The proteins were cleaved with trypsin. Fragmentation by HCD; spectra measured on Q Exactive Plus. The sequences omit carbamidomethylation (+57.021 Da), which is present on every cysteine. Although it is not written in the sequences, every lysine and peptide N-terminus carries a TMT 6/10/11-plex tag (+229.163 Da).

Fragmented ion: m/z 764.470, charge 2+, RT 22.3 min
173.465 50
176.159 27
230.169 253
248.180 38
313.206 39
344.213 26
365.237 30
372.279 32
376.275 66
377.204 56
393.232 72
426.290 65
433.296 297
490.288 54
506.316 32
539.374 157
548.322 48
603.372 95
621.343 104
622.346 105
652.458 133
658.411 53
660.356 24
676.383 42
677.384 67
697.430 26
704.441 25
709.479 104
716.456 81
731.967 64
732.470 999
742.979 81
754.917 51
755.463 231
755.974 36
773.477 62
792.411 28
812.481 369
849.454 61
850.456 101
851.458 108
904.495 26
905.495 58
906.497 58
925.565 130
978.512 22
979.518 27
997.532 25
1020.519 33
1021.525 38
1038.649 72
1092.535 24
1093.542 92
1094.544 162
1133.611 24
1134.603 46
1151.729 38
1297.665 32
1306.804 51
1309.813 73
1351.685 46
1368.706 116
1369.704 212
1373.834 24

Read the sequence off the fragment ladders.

Precursor: m/z 764.470; charge: 2+; neutral mass: 1526.925 Da.

y series read C-terminus first; origin at water plus a proton (19.018):
y1 376.275: +357.257 = K(+229.16)
y2 433.296: +57.021 = G
y 658.411: +225.115 = a gap (could be P + Q, in either order)
y 755.463: +97.052 = P
y 812.481: +57.018 = G
y 925.565: +113.084 = L/I
y 1038.649: +113.084 = L/I
y 1151.729: +113.080 = L/I
MH+ minus the last y ion: 376.20 = M(+15.99) with the terminal +229.16

b fragments, read from the N-terminus, starting with one proton (1.007):
b1 377.204: +376.197 = M(+15.99) with the terminal +229.16
b2 490.288: +113.084 = L/I
b3 603.372: +113.084 = L/I
b4 716.456: +113.084 = L/I
b5 773.477: +57.021 = G

Combined: M[Oxidation]LLLGP<gap 225.115>GK. These steps give only the mass of each gap. L is written for L/I.

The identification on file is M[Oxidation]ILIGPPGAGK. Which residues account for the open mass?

The gap of 225.115 is PGA, calculated 225.111.
The peptide's calculated mass is 1526.926 Da.

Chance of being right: 99%
Assignments: 230.169 (tag ion) | 376.275 (y1) | 377.204 (b1) | 426.290 (b2-CH4SO) | 433.296 (y2) | 490.288 (b2) | 539.374 (b3-CH4SO) | 603.372 (b3) | 652.458 (b4-CH4SO) | 658.411 (y5) | 709.479 (b5-CH4SO) | 716.456 (b4) | 732.470 (precursor-CH4SO++) | 755.463 (y6) | 773.477 (b5) | 812.481 (y7) | 925.565 (y8) | 1038.649 (y9) | 1151.729 (y10)